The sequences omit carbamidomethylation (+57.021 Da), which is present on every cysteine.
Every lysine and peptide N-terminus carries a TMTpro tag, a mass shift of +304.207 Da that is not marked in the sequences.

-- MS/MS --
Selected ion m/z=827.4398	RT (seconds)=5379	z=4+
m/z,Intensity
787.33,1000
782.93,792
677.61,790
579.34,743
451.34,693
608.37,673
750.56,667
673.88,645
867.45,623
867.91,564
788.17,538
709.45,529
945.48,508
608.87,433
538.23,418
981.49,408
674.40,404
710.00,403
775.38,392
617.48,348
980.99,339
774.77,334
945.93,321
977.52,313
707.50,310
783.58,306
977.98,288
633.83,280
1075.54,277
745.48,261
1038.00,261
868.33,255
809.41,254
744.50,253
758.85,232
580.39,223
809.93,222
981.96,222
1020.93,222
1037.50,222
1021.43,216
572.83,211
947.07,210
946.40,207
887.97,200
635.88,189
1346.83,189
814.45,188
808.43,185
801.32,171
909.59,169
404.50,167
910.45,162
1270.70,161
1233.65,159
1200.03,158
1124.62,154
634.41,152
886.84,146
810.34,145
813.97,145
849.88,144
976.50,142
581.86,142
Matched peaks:
- 404.50: b1
- 451.34: y1
- 579.34: y2
- 580.39: y2 13C
- 677.61: y9++
- 707.50: y3
- 808.43: y4
- 867.45: b14++
- 887.97: y13++
- 909.59: y5
- 945.48: y14++
- 976.50: b6
- 977.52: b16++
- 981.49: y15++
- 1020.93: b17++
- 1038.00: y16++
- 1075.54: b7
- 1200.03: b20++
- 1233.65: b9
- 1346.83: b10
What it could be:
#1 VTQIDDVSALADNSGYSPFLTTQQK - confident, 99%
Modifications: only the fixed ones
Matched intensity: 32%
Cleavages seen: 15 of 24
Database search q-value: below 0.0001
Protein's organism: Streptomyces formicae
Measured neutral mass: 3305.730 Da
Order not fixed by the main ion series: T2-D6, S8-A9, N13-S14, G15-Y16, P18-L20

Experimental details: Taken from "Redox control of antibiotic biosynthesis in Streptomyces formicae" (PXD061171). Species of origin: Streptomyces formicae. Proteolytic enzyme: trypsin. Spectra were acquired by CID fragmentation; the instrument was Orbitrap Eclipse. The fragment scans are low resolution (about ±0.5 m/z).